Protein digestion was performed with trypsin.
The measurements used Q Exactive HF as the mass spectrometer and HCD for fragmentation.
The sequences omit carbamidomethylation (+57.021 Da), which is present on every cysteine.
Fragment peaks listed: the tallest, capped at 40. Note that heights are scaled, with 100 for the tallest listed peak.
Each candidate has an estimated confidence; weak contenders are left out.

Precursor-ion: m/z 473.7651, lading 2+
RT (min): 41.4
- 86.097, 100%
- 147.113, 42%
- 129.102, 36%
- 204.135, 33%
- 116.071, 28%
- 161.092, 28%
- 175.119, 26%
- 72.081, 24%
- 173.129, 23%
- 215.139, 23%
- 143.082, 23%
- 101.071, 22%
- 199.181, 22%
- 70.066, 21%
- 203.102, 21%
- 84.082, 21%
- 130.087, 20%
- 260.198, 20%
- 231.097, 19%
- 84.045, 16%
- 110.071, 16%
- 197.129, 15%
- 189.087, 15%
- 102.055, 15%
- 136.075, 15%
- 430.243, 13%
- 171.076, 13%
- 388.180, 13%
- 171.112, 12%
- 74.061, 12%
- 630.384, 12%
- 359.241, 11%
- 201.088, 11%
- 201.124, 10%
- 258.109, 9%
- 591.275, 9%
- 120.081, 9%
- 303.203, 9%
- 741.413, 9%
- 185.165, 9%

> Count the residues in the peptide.
The peptide is 9 residues long.

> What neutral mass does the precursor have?
The neutral mass is 945.516 Da, from (m/z − 1.00728) × 2.

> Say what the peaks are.
immonium T 74.061
immonium Q-NH3 84.045
immonium K-NH3 84.082
immonium L/I 86.097
immonium Q 101.071
y1-H2O 129.102
y1-NH3 130.087
y1 147.113
a2 161.092
b2-H2O 171.076
b2 189.087
DAA internal 258.109
y2 260.198
y6 630.384
y7-NH3 741.413

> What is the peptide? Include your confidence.
* STQDAALLK, probability 99%